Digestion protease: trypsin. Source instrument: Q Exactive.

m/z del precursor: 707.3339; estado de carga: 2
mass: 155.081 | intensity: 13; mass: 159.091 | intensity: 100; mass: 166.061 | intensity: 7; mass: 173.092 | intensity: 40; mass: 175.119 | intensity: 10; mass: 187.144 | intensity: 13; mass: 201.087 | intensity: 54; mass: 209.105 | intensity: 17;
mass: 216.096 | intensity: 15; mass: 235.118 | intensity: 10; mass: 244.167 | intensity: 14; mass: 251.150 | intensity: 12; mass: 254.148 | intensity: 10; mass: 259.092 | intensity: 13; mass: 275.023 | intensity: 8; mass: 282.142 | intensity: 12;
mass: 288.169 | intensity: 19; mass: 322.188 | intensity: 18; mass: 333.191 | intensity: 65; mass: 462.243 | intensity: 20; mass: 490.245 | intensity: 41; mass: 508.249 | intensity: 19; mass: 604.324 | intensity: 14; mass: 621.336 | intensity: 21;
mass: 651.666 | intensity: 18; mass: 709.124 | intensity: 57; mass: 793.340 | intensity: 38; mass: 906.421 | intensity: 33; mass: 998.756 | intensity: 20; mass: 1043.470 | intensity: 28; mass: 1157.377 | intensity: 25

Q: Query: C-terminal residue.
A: Lysine, written K.

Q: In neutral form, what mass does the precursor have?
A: 1412.653 Da, the result of (m/z minus 1.00728) times 2.

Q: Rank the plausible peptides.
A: EAVAHLSDEEWK (confidence 99%)

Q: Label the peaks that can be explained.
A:
159.091	immonium W
333.191	y2
201.087	b2
490.245	b5-H2O
173.092	a2
793.340	y6
906.421	y7
1043.470	y8
621.336	b6
462.243	y3
508.249	b5
322.188	internal AHL
209.105	internal AH
259.092	internal EE
251.150	internal HL
282.142	b3-H2O

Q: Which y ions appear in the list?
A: y2, y3, y6, y7 and y8.

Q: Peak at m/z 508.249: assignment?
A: For m/z 508.249, the assignment is b5: the first 5 residues (EAVAH), charge 1+.